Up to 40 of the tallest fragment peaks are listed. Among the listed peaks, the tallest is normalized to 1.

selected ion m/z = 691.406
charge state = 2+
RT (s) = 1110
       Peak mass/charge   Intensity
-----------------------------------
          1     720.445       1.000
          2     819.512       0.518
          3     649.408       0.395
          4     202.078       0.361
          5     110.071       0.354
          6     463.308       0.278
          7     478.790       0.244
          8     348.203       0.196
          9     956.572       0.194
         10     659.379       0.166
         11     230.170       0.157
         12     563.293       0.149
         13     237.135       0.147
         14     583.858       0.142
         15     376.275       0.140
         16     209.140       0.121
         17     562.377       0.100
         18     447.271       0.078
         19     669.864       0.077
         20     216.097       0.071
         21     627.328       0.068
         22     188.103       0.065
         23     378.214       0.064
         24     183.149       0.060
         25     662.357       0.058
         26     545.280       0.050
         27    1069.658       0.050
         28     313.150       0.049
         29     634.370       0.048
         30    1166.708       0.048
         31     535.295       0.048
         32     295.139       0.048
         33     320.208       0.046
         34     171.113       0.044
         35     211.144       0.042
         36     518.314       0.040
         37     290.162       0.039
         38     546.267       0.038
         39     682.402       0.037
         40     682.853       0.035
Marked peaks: 376.275 is y1 +K[TMT6plex], 463.308 is y2 +S, 562.377 is y3 +V, 649.408 is y4 +S, 720.445 is y5 +A, 819.512 is y6 +V, 956.572 is y7 +H, 478.790 is y7++, 1069.658 is y8 +L, 1166.708 is y9 +P, 583.858 is y9++, 216.097 is b2 +NT, 313.150 is b3 +P, 563.293 is b5 +LH, 662.357 is b6 +V, 295.139 is b3-H2O, 545.280 is b5-H2O, 546.267 is b5-NH3, 188.103 is a2, 535.295 is a5, 634.370 is a6, 682.402 is parent-H2O++, 171.113 is internal VA, 183.149 is internal PL-CO, 209.140 is internal HV-CO, 211.144 is internal PL, 237.135 is internal HV, 348.203 is internal PLH, 447.271 is internal PLHV, 110.071 is immonium H, 230.170 is cleaved tag
Proposed peptide: NTPLHVASVSK[TMT6plex] - 0.99
Share of listed intensity explained: 85%; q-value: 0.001; Measured neutral mass: 1380.797 Da; Residues whose order the peaks leave open: N1-T2

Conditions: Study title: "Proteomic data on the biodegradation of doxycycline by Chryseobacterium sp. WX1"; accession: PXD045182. This one is from Chryseobacterium sp. P567. Sample conditions: strain: WX1; material: cells; time: 24 h; medium: doxycycline degradation medium. Digestion enzyme: trypsin. Acquisition: HCD on Orbitrap Exploris 480.